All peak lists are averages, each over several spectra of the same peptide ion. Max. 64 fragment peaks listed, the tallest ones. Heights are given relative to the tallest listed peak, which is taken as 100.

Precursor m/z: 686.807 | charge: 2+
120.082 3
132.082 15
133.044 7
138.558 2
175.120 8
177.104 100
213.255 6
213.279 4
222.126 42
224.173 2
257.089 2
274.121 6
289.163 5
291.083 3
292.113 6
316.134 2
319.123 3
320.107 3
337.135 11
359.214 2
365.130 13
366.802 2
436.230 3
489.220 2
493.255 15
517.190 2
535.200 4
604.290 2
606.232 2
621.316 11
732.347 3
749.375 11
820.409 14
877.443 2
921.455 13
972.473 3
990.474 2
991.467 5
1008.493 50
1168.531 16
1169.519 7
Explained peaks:
y1 +R 175.12
y2 +N 289.16
y3 +F 436.23
y4 +G 493.26
y5 +Q 621.32
y6 +Q 749.38
y7 +A 820.41
y8 +T 921.46
y9 +S 1008.49
y10 +C[+57.0215] 1168.53
b2 +[+57.0215]-FC[+57.0215] 365.13
y5-NH3 604.29
y6-NH3 732.35
y9-H2O 990.47
y9-NH3 991.47
b4-H2O 535.20
b5-H2O 606.23
a1 177.10
a2 337.14
imm(F) 120.08
imm(C(cam)) 133.04
y10 isotope 1169.52
Hits:
1) [+57.0215]-FC[+57.0215]STAQQGFNR [0.99]
PTMs: carbamidomethylation on the N-terminus and carbamidomethylation on C2 | Elemental formula: C57H85N19O19S | Monoisotopic mass: 1371.5990 Da | Backbone bonds with an ion: 10 of 10 | From protein: Dual-specificity RNA methyltransferase RlmN (rlmN, P36979) | Stretches of unproven order: none

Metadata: Organism: Escherichia coli. Fragmentation type: HCD.